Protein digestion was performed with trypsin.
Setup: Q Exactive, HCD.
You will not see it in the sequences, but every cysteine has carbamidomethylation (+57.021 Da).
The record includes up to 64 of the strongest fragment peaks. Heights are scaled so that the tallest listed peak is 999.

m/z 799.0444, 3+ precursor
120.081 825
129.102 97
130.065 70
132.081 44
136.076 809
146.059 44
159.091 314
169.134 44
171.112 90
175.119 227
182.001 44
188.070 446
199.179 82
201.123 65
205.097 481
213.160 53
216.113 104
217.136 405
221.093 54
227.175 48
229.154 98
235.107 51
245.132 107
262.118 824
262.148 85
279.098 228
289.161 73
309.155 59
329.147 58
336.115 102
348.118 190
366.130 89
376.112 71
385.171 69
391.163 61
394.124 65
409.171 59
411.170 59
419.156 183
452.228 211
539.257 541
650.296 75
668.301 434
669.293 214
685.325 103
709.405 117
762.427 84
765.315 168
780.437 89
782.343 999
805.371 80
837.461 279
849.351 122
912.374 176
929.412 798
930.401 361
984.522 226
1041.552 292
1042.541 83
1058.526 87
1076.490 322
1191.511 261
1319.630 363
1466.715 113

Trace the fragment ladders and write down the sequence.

Taking the precursor at m/z 799.0444 with its charge of 3+, we get a neutral mass of 2394.111 Da.

y series (read from the C-terminus; start 19.018, water plus a proton):
y1 175.119: +156.101 = R
y2 289.161: +114.042 = N
y3 452.228: +163.067 = Y
y4 539.257: +87.029 = S
y5 668.301: +129.044 = E
y6 782.343: +114.042 = N
y7 929.412: +147.069 = F
y8 1076.490: +147.078 = F
y9 1191.511: +115.021 = D
From the final y ion to the full peptide (MH+): 1203.61 = a gap (residues unknown)

b ladder from the N-terminus, baseline proton = 1.007:
b2 245.132: +244.125 = perhaps F + P, or L/I + M (order unknown)
b? 709.405: +464.273 = a gap (residues unknown)
b? 780.437: +71.032 = A
b? 837.461: +57.024 = G
b? 984.522: +147.061 = F
b? 1041.552: +57.030 = G
b? 1319.630: +278.078 = perhaps D + Y, or M + M(+15.99) (order unknown)
b? 1466.715: +147.085 = F

From b 1041.552, y 1191.511 and the neutral mass: 163.06 = Y

Result: (244.125 Da)(464.273 Da)AGFGYDFFNESYNR, incomplete where a mass is shown.

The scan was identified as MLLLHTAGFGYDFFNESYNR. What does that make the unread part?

244.125 Da is ML, whose residues add up to 244.125.
464.273 Da is LLHT, whose residues add up to 464.275.
Whole peptide: calculated 2394.110 Da, measured 2394.111.

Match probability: 99%
Interpreted peaks: 120.081: imm. F | 136.076: imm. Y | 175.119: y1 | 199.179: int(LL-CO) | 205.097: int(GF) | 217.136: a2 | 221.093: int(GY) | 227.175: int(LL) | 245.132: b2 | 262.118: int(FN) | 279.098: int(YD) | 289.161: y2 | 391.163: int(FNE) | 452.228: y3 | 539.257: y4 | 650.296: y5-H2O | 668.301: y5 | 709.405: b6 | 762.427: b7-H2O | 765.315: y6-NH3 | 780.437: b7 | 782.343: y6 | 837.461: b8 | 912.374: y7-NH3 | 929.412: y7 | 984.522: b9 | 1041.552: b10 | 1076.490: y8 | 1191.511: y9 | 1319.630: b12 | 1466.715: b13